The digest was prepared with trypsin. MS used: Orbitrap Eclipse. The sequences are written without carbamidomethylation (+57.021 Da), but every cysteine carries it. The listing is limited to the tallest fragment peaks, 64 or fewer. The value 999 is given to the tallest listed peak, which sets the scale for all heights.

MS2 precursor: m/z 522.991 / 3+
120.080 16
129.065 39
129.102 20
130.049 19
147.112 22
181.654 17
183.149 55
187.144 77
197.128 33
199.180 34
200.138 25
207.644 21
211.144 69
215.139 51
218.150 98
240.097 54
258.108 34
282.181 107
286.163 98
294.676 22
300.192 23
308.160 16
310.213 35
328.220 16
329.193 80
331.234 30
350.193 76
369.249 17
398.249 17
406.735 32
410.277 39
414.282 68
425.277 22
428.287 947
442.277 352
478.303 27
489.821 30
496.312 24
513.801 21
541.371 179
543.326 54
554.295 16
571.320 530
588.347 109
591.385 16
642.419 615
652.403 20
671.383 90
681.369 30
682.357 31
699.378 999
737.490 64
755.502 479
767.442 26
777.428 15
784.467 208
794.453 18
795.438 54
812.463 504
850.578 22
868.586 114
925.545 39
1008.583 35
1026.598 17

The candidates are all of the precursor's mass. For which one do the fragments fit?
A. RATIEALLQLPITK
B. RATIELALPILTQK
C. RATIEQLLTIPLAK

Select C (RATIEQLLTIPLAK).

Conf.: 0.99
Ion assignments: 129.102 [y1-H2O], 147.112 [y1], 183.149 [IP-CO internal], 187.144 [TI-CO internal], 197.128 [TI-H2O internal], 200.138 [y2-H2O], 211.144 [IP internal], 215.139 [TI internal], 218.150 [y2], 240.097 [EQ-H2O internal], 258.108 [EQ internal], 282.181 [PLA internal], 286.163 [b5^2], 310.213 [LLT-H2O internal], 328.220 [LLT internal], 329.193 [b3], 331.234 [y3], 350.193 [b6^2], 369.249 [y7-H2O^2], 406.735 [b7^2], 410.277 [y4-H2O], 414.282 [a4], 425.277 [LTIP internal], 428.287 [y4], 442.277 [b4], 489.821 [y9-H2O^2], 513.801 [b9^2], 541.371 [y5], 543.326 [a5], 554.295 [b5-NH3], 571.320 [b5], 642.419 [y6], 671.383 [a6], 681.369 [b6-H2O], 682.357 [b6-NH3], 699.378 [b6], 737.490 [y7-H2O], 755.502 [y7], 784.467 [a7], 794.453 [b7-H2O], 795.438 [b7-NH3], 812.463 [b7], 850.578 [y8-H2O], 868.586 [y8], 925.545 [b8], 1008.583 [b9-H2O], 1026.598 [b9]